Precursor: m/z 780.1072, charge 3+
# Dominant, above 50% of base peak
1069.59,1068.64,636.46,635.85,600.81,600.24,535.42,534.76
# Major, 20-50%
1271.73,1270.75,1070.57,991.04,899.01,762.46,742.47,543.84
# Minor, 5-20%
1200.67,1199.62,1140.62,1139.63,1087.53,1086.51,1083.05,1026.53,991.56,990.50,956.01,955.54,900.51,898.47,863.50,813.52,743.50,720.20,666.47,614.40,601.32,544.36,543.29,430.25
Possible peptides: {"(tmtpro)-TFIFDTGLAPASAGAALAALR": 0.99}
Modifications: a TMTpro tag on the N-terminus; Chemical formula: C101[13C]7H173N25[15N]2O30; Monoisotopic mass: 2337.3017 Da; Precursor error: -0.8 ppm; Intensity explained: 49%; Backbone bonds with an ion: 12 of 20; From protein: 8-amino-7-oxononanoate synthase (KY5_0381c, A0A291Q0Z3); Protein positions: 267-287; Species: Streptomyces formicae; Observed mass: 2337.300 Da
Peak annotations: 430.25 (y4) | 534.76 (y12^2+) | 543.29 (y5) | 543.84 (b7^2+) | 614.40 (y6) | 635.85 (b9^2+) | 666.47 (b3) | 720.20 (b11^2+) | 742.47 (y8) | 743.50 (y8 iso1) | 813.52 (y9 or b4) | 898.47 (b16^2+) | 900.51 (y10) | 991.04 (b18^2+) | 1026.53 (b19^2+) | 1068.64 (y12) | 1083.05 (b20^2+) | 1086.51 (b7) | 1139.63 (y13) | 1199.62 (b8) | 1200.67 (b8 iso1) | 1270.75 (b9)

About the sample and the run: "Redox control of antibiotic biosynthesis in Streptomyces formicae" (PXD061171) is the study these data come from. Sample source (organism): Streptomyces formicae. The sample: material: whole-cell biomass; medium: SFM agar; time: 5 days growth. Digested with trypsin. Which instrument and fragmentation? Orbitrap Eclipse and CID. Low-resolution MS/MS; allow 0.5 m/z on fragment masses.